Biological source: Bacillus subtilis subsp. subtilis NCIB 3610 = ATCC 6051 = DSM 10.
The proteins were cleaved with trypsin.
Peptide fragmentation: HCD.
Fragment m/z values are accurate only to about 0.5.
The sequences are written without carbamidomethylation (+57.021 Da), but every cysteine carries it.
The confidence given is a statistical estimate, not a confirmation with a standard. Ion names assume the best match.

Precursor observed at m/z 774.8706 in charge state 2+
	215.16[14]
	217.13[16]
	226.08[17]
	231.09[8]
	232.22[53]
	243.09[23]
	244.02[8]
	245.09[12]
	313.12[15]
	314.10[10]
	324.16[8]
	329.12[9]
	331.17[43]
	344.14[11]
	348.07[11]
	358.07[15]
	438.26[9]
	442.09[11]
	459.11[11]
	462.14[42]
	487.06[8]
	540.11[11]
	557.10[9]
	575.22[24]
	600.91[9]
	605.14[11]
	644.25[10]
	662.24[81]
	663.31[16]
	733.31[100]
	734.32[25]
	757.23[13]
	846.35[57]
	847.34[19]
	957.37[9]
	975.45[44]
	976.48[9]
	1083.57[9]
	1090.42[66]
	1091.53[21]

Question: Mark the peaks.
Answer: 733.31 y7, 662.24 y6, 1090.42 y10, 846.35 y8, 232.22 y2, 975.45 y9, 331.17 y3, 462.14 y4, 734.32 y7 13C, 575.22 y5, 1091.53 y10 13C, 847.34 y8 13C, 217.13 b2, 663.31 y6 13C, 313.12 y3-H2O or b3-H2O, 442.09 b4-NH3, 459.11 b4, 644.25 y6-H2O, 976.48 y9 13C, 957.37 b9-NH3 or y9-H2O, 600.91 y11-H2O^2, 557.10 b5-NH3

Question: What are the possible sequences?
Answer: DTNQDELASLMVGR (99%)